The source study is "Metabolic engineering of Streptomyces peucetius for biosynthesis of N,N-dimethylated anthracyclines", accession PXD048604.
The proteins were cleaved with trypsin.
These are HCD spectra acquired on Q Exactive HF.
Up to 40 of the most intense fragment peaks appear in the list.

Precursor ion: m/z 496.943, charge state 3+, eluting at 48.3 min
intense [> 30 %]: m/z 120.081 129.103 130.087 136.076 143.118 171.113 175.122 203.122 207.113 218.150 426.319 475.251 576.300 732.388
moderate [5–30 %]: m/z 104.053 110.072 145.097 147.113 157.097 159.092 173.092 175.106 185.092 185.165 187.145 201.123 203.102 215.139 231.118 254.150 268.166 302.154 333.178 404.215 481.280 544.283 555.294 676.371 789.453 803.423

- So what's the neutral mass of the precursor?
  Using (m/z − 1.00728) × 3, the mass is 1487.807 Da.

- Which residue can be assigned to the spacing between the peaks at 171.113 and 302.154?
  The interval measures 131.041 and matches methionine (M), residue mass 131.040.

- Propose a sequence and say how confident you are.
  AVMVATLAGVTAADAK
Certainty: 99%

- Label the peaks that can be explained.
  104.053 imm M, 129.103 y1-H2O, 130.087 y1-NH3, 143.118 a2, 145.097 AT-CO internal, 147.113 y1, 157.097 GV internal, 171.113 b2, 173.092 AT internal, 187.145 TL-CO internal, 201.123 y2-NH3, 203.122 VM-CO internal, 215.139 TL internal, 218.150 y2, 231.118 VM internal, 302.154 b3, 333.178 y3, 404.215 y4, 475.251 y5, 555.294 b6-H2O, 576.300 y6, 732.388 y8, 803.423 y9

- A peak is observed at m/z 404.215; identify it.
  m/z 404.215 = y4; the last 4 residues (ADAK), charge 1+.

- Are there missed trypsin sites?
  No missed sites.